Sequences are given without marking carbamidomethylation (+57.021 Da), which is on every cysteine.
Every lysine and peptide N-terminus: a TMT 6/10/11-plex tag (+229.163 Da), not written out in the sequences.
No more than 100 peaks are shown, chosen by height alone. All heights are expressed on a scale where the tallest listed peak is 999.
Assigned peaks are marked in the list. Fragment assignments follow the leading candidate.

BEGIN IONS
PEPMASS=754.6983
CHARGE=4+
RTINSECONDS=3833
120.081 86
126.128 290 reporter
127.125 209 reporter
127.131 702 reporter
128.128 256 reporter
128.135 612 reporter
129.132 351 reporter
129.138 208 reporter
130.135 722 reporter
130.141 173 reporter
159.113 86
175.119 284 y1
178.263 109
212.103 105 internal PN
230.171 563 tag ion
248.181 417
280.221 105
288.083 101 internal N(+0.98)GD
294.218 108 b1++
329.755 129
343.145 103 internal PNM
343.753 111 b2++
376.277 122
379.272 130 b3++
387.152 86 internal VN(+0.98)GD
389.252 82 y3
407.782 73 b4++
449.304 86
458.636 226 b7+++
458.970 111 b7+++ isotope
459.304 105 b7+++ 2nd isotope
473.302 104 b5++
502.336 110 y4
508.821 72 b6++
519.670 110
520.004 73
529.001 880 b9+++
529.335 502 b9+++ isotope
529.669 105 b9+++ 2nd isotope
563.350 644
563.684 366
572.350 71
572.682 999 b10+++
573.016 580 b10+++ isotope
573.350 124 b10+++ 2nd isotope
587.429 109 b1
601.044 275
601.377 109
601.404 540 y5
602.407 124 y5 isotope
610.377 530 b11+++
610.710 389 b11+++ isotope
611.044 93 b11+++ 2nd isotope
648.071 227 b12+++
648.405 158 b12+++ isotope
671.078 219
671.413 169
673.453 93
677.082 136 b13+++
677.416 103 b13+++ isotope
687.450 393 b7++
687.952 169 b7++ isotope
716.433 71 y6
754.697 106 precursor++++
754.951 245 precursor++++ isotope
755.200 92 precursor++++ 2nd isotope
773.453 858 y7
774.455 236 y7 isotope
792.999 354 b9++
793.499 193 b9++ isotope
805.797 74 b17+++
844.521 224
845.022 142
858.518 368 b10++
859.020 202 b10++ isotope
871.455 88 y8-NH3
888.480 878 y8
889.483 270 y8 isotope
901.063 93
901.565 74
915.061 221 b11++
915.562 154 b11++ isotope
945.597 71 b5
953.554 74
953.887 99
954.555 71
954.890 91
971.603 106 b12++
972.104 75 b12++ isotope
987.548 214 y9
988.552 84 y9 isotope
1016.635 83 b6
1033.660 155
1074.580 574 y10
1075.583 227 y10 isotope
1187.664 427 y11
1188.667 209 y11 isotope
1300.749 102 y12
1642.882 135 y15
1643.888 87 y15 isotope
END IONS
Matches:
* KVAGMAKPNMIISVN(+0.98)GDVITIR (almost certain)
Error: +1.6 ppm; Intensity explained: 82%; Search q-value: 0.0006; From protein: Fatty acid binding protein 4, adipocyte (Fabp4, G3I4E8); Organism: Cricetulus griseus; Observed mass: 3014.764 Da; Residues the ladder does not order: P8-N9, T20-I21

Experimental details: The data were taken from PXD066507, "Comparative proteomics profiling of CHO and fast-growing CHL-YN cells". The origin of the sample is Cricetulus griseus. Recorded for this sample: tmt channels: CHO-K1-IgG cells, CHL-YN-IgG cells, lung tissue (triplicates); fraction: 24. The protease here was trypsin. The fragmentation method was HCD, and the measurements were made on Orbitrap Fusion Lumos.